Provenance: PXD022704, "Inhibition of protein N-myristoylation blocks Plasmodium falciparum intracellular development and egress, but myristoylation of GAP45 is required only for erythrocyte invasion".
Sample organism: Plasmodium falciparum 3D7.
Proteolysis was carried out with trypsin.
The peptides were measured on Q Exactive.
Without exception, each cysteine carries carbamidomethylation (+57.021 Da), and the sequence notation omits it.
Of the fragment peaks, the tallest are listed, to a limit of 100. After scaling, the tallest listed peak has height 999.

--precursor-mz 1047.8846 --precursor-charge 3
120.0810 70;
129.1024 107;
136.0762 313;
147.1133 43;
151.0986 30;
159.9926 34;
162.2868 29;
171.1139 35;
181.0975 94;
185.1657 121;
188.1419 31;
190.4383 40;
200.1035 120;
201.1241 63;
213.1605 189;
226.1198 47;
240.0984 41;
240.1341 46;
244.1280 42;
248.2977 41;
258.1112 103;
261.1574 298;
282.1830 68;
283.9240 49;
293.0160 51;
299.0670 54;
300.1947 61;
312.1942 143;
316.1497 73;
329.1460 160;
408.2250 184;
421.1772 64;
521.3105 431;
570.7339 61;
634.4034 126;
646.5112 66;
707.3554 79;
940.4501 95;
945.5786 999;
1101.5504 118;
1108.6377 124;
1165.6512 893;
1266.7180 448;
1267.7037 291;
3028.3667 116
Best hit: LVSIDATSENALAQEYGITGYPTLILFNK
How sure: 0.90
Could also be: nothing close
PTMs: none
Chemical formula: C143H225N33O46
Calculated monoisotopic mass: 3140.6281 Da
Mass error: +1.2 ppm
Share of listed intensity explained: 80%
Bond coverage: 12 of 28
Source protein: Protein disulfide-isomerase (PF3D7_0827900, C0H4Y6)
Residues: 86-114
Taxon: Plasmodium falciparum
Peak identities: 120.08 [immonium F]; 129.10 [y1-H2O+]; 136.08 [immonium Y]; 147.11 [y1+]; 171.11 [int GI]; 185.17 [a2+]; 200.10 [int AQ]; 201.12 [int SI]; 213.16 [b2+]; 240.10 [int QE-H2O]; 244.13 [y2-NH3+]; 258.11 [int QE]; 261.16 [y2+]; 282.18 [b3-H2O+]; 300.19 [b3+]; 312.19 [int PTL]; 316.15 [int SID]; 329.15 [int AQE]; 408.23 [y3+]; 521.31 [y4+]; 634.40 [y5+]; 945.58 [y8+]; 1101.55 [b11+]; 1108.64 [y9+]; 1165.65 [y10+]; 1266.72 [y11+]